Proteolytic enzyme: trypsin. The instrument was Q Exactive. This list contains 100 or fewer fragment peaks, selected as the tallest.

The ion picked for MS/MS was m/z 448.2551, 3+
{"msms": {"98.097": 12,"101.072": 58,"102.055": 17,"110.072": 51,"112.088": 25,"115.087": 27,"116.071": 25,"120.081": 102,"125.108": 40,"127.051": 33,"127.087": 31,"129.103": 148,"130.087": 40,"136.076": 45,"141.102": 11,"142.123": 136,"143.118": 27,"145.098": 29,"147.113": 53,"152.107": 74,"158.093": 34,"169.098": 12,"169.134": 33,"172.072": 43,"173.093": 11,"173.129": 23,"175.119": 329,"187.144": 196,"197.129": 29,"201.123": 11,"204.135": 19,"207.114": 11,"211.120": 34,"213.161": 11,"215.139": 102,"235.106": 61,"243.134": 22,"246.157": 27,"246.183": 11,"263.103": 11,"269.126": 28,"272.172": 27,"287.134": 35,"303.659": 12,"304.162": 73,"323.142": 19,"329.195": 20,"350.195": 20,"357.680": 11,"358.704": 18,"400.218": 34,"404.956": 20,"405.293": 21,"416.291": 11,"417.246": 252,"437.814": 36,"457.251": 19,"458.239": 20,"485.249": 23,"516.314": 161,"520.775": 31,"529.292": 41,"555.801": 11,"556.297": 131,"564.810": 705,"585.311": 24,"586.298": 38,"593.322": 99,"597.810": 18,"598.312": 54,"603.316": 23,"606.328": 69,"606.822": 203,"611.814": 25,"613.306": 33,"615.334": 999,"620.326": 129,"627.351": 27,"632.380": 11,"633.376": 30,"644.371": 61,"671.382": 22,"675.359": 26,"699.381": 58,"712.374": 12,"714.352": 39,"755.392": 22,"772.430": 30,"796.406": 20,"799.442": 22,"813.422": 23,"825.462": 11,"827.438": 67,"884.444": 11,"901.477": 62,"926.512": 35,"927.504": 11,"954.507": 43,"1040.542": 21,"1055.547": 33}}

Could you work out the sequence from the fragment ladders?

The precursor's neutral mass is 1341.743 Da, given m/z 448.2551 and charge 3+.

Beginning at water plus a proton (19.018), read the y ions from the C-terminus:
y1 175.119: +156.101 = R
y2 304.162: +129.043 = E
y3 417.246: +113.084 = L/I
y4 516.314: +99.068 = V
y5 644.371: +128.057 = Q
y6 772.430: +128.059 = Q
y7 901.477: +129.047 = E
Spacing between the final y ion and MH+: 441.27 = unidentified residues

b series, read from the N-terminus, starting from a proton (1.007):
b2 215.139: +214.132 = a gap (could be L/I + T, in either order)
b ion 699.381: +484.242 = unidentified residues
b ion 827.438: +128.057 = Q
b ion 926.512: +99.074 = V
Beyond the last b ion, up to the whole peptide (MH+, less water): 398.23 = unidentified residues

From b 215.139, y 901.477 and the neutral mass: 227.14 = a gap (could be A + R, or L/I + N, or Q + V, in either order)

So far the sequence reads [214.132][227.14]EQQVLER, with masses in place of the unread parts. L is written for L/I.

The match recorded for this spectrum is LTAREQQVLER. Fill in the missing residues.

The gap of 214.132 is LT, calculated 214.132.
The gap of 227.14 is AR, calculated 227.138.
Its calculated mass is 1341.736 Da, and the precursor gives 1341.743.

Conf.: very strong, 99%
What each peak is: 101.072 = immonium Q, 102.055 = immonium E, 112.088 = immonium R-NH3, 145.098 = int TA-CO, 158.093 = y1-NH3, 173.093 = int TA, 175.119 = y1, 187.144 = a2, 197.129 = b2-H2O, 213.161 = int VL, 215.139 = b2, 243.134 = int LE, 287.134 = y2-NH3, 304.162 = y2, 329.195 = int TAR, 350.195 = b6²⁺, 400.218 = y3-NH3, 417.246 = y3, 458.239 = int TARE, 485.249 = int AREQ, 516.314 = y4, 520.775 = y8-NH3²⁺, 529.292 = y8²⁺, 555.801 = y9-H2O²⁺, 556.297 = y9-NH3²⁺, 564.810 = y9²⁺, 606.328 = y10-H2O²⁺, 606.822 = y10-NH3²⁺, 615.334 = y10²⁺, 627.351 = y5-NH3, 644.371 = y5, 671.382 = a6, 699.381 = b6, 772.430 = y6, 799.442 = a7, 827.438 = b7, 884.444 = y7-NH3, 901.477 = y7, 926.512 = b8, 1040.542 = y8-NH3